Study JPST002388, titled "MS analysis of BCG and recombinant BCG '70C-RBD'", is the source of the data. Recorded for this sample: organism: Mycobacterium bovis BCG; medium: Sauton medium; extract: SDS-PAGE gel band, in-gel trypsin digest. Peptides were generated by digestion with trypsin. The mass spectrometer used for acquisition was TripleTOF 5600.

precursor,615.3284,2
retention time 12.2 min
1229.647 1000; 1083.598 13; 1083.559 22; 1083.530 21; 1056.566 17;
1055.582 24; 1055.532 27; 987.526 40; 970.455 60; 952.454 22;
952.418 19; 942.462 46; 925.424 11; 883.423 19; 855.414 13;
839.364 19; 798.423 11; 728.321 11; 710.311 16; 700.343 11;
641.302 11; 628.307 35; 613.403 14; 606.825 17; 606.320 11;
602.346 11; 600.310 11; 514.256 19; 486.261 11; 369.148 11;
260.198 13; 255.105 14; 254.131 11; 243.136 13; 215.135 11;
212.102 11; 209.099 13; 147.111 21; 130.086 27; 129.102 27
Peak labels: 147.111 y1+, 260.198 y2+, 602.346 y6+, 987.526 y9+, 243.136 b2+, 514.256 b4+, 628.307 b5+, 883.423 b8+, 970.455 b9+, 1083.530 b10+, 129.102 y1-H2O+, 130.086 y1-NH3+, 952.454 b9-H2O+, 215.135 a2+, 486.261 a4+, 600.310 a5+, 942.462 a9+, 1055.532 a10+, 606.320 p-H2O++, 606.825 p-NH3++, 1229.647 p+
Top hit: LEDRNPTGSIK - 0.99
Modifications: none
Elemental formula: C51H88N16O19
Calculated mass: 1228.6412 Da
Precursor error: +0.9 ppm
Matched intensity: 84%
Backbone bonds with an ion: 6 of 10
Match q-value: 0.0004
Neutral mass: 1228.642 Da